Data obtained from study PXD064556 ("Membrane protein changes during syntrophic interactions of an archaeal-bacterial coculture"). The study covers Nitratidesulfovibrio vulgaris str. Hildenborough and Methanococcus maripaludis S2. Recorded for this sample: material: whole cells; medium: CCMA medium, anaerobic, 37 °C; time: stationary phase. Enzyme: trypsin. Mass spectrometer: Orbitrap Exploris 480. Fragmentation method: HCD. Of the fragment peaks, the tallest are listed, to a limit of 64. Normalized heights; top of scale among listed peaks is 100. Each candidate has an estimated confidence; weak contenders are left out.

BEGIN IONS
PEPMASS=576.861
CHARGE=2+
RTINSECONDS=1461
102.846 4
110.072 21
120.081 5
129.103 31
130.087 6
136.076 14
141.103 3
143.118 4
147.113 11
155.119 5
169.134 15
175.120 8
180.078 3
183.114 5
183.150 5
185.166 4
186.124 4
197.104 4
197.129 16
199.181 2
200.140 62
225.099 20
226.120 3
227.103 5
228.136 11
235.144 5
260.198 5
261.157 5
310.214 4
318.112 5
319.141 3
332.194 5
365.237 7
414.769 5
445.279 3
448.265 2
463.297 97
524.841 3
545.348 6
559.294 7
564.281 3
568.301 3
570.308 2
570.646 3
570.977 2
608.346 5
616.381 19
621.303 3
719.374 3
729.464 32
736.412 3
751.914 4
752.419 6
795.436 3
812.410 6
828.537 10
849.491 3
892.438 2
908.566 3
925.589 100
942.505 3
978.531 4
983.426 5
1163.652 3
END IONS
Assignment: NIPVIAKLER
Confidence: 0.99
Modifications: none
Backbone bonds with an ion: 6 of 9
Order taken from the database: N1-I2, K7-E9
Assigned peaks: y1 +R 175.12; y4 +KLE 545.35; y5 +A 616.38; y6 +I 729.46; y6++ 365.24; y7 +V 828.54; y7++ 414.77; y8 +P 925.59; y8++ 463.30; b2 +NI 228.14; y8-NH3 908.57; a2 200.14; int. PV-CO 169.13; int. PV 197.13; int. IPV 310.21
Likely interfering peptide: HSPEIGKELQYLANK [z=3] - y1 147.11; b2 225.10; y2 261.16; y3 332.19; y4 445.28; b5 564.28; y5 608.35; b6 621.30; y7 849.49; y8 978.53; y10 1163.65